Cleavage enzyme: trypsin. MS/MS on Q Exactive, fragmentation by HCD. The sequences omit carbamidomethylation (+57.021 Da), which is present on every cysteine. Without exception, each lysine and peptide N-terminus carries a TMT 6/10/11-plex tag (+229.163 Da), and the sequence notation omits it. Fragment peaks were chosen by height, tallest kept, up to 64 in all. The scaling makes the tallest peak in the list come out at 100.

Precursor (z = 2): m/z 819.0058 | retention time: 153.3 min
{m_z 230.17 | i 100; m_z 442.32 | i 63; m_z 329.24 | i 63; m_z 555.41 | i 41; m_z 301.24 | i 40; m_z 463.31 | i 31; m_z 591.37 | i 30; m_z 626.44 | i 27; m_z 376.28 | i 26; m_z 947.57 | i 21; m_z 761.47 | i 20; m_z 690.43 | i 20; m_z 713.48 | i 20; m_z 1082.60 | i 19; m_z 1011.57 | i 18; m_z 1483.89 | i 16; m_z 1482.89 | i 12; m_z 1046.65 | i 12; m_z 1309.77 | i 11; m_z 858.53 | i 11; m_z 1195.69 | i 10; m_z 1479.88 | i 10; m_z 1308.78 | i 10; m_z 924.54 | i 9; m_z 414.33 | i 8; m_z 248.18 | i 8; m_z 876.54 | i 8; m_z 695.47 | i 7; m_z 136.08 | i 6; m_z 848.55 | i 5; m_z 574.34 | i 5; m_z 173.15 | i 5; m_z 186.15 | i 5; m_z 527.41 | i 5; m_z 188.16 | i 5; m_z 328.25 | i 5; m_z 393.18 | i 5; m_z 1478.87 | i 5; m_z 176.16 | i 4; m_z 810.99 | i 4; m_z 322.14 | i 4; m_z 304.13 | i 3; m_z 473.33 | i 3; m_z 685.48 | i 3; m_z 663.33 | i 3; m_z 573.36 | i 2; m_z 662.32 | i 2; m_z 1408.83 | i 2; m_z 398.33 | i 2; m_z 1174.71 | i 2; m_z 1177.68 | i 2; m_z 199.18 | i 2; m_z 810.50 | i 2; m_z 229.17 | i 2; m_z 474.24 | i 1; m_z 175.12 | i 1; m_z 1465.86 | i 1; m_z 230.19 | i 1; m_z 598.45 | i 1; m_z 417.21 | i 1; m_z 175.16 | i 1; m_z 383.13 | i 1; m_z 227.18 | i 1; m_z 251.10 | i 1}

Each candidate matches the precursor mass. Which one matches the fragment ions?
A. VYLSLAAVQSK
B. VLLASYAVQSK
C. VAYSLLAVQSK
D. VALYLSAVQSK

(B)

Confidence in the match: very strong
Interpreted peaks: imm. Y at 136.08, LL-CO internal at 199.18, LL internal at 227.18, intact tag at 230.17, SY internal at 251.10, a1 at 301.24, ASY-H2O internal at 304.13, ASY internal at 322.14, b1 at 329.24, y1 at 376.28, ASYA internal at 393.18, a2 at 414.33, b2 at 442.32, y2 at 463.31, a3 at 527.41, b3 at 555.41, y3-H2O at 573.36, y3-NH3 at 574.34, y3 at 591.37, a4 at 598.45, b4 at 626.44, a5 at 685.48, y4 at 690.43, b5-H2O at 695.47, b5 at 713.48, y5 at 761.47, precursor-NH3++ at 810.50, a6 at 848.55, b6-H2O at 858.53, b6 at 876.54, y6 at 924.54, b7 at 947.57, y7 at 1011.57, b8 at 1046.65, y8 at 1082.60, b9 at 1174.71, y9-H2O at 1177.68, y9 at 1195.69, y10 at 1308.78, y10 M+1 at 1309.77